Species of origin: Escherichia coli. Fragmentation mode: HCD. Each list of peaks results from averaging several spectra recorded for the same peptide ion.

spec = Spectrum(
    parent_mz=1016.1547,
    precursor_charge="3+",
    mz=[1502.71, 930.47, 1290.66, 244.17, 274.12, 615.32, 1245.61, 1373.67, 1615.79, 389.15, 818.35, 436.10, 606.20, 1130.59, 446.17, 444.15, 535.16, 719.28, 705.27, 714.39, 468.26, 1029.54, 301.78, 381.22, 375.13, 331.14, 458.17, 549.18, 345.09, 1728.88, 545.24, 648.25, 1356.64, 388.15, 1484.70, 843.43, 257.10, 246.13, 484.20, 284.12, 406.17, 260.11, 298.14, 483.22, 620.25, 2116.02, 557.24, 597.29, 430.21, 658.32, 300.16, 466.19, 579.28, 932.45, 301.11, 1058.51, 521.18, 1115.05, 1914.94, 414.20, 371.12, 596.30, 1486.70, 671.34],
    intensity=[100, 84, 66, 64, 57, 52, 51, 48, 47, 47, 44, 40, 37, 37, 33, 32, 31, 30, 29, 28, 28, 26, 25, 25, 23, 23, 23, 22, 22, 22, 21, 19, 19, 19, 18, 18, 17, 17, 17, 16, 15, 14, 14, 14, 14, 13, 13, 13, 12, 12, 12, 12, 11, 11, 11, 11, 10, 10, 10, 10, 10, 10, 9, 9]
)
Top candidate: IC[Carbamidomethyl]DC[Carbamidomethyl]VAVISNGELIEQDTVSEVFSHPK
Estimated confidence: 99%
Formula: C130H208N34O46S2 | From protein: Methionine import ATP-binding protein MetN (metN, P30750) | Position in protein: 207-233
Assignments:
244.17 → y2
246.13 → a2
260.11 → internal C[Carbamidomethyl]V
274.12 → b2
300.16 → internal GEL
301.11 → internal NGE
331.14 → internal C[Carbamidomethyl]VA
375.13 → internal DC[Carbamidomethyl]V
381.22 → y3
388.15 → internal SNGE
389.15 → b3
414.20 → internal NGEL
430.21 → internal C[Carbamidomethyl]VAV
436.10 → internal C[Carbamidomethyl]DC[Carbamidomethyl]
446.17 → internal DC[Carbamidomethyl]VA
468.26 → y4
521.18 → a4
535.16 → internal C[Carbamidomethyl]DC[Carbamidomethyl]V
549.18 → b4
615.32 → y5
620.25 → a5
648.25 → b5
714.39 → y6
719.28 → b6
818.35 → b7
843.43 → y7
930.47 → y8
1029.54 → y9
1058.51 → y19++
1115.05 → y20++
1130.59 → y10
1245.61 → y11
1356.64 → y12-NH3
1373.67 → y12
1484.70 → y13-H2O
1502.71 → y13
1615.79 → y14
1728.88 → y15
1914.94 → y17
2116.02 → y19